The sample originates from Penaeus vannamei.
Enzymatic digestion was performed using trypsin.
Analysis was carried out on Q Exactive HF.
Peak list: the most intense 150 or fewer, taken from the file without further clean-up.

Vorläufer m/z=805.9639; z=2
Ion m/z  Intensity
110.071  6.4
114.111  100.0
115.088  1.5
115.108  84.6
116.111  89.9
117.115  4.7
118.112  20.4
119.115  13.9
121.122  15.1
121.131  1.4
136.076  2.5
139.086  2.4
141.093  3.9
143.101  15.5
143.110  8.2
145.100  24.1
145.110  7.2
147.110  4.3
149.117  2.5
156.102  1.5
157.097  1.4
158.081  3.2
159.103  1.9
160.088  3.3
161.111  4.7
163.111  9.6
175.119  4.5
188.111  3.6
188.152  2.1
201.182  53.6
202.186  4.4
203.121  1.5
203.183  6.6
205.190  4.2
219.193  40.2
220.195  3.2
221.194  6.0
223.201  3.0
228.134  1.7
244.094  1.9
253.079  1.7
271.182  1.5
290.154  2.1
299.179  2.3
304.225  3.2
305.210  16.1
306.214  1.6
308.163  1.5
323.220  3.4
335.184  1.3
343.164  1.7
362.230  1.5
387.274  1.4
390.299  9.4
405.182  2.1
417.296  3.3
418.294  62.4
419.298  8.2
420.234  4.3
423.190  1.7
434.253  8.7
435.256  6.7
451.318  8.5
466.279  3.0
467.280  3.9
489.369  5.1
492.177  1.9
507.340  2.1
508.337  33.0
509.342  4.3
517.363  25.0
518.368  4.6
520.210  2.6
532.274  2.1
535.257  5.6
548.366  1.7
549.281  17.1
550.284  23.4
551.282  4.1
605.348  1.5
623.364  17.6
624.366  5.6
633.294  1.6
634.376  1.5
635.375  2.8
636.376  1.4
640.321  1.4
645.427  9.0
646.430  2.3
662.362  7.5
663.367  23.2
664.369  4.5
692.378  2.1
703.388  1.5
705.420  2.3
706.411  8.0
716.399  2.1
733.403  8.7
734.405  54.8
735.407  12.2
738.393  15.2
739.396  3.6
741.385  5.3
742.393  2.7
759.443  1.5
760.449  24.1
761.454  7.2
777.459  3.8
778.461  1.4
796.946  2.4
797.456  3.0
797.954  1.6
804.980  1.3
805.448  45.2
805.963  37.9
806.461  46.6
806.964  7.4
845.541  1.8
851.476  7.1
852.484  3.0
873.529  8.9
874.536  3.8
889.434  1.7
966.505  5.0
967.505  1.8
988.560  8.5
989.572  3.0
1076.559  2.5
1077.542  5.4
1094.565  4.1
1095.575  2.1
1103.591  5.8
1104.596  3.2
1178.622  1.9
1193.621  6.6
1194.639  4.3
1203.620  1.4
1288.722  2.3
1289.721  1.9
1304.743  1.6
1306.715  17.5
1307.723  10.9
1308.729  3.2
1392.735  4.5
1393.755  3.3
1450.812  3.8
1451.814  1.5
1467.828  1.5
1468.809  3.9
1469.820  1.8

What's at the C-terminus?
Lysine (K).

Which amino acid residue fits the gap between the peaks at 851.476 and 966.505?
The residue matching the gap of 115.029 is aspartate (D), residue mass 115.027.

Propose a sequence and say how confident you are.
[iTRAQ8plex]-LVQDLN[Deamidated]DGK[iTRAQ8plex]
Chance of being right: 0.99
Competing matches: none close

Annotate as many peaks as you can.
- tag reporter, 114.111
- tag reporter, 115.108
- tag reporter, 116.111
- tag reporter, 117.115
- tag reporter, 118.112
- tag reporter, 119.115
- tag reporter, 121.122
- whole tag, 305.210
- whole tag 13C, 306.214
- a(1)+, 390.299
- b(1)+, 418.294
- b(1)+ 13C, 419.298
- y(1)+, 451.318
- a(2)+, 489.369
- y(2)+, 508.337
- y(2)+ 13C, 509.342
- b(2)+, 517.363
- b(2)+ 13C, 518.368
- y(3)-H2O+, 605.348
- y(3)+, 623.364
- y(3)+ 13C, 624.366
- b(3)+, 645.427
- b(3)+ 13C, 646.430
- y(4)+, 738.393
- y(4)+ 13C, 739.396
- b(4)+, 760.449
- b(4)+ 13C, 761.454
- p-H2O++, 796.946
- p-NH3++, 797.456
- p-NH3++ 13C, 797.954
- p++, 805.963
- p++ 13C, 806.461
- p++ 13C2, 806.964
- a(5)+, 845.541
- y(5)+, 851.476
- y(5)+ 13C, 852.484
- b(5)+, 873.529
- b(5)+ 13C, 874.536
- y(6)+, 966.505
- y(6)+ 13C, 967.505
- b(6)+, 988.560
- y(7)-H2O+, 1076.559
- y(7)-NH3+, 1077.542
- y(7)+, 1094.565
- y(7)+ 13C, 1095.575
- b(7)+, 1103.591
- b(7)+ 13C, 1104.596
- y(8)+, 1193.621

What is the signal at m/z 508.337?
The peak at m/z 508.337 is assigned to y(2)+, which represents the last 2 residues (GK), charge 1+.

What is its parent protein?
Hemocyanin (A0A1Y0DT76), residues 70 to 78; the same sequence is also encoded elsewhere (other genes: 4).

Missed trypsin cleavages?
Zero.

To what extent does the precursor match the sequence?
The calculated value is m/z 805.9641, and the resulting error is -0.3 ppm.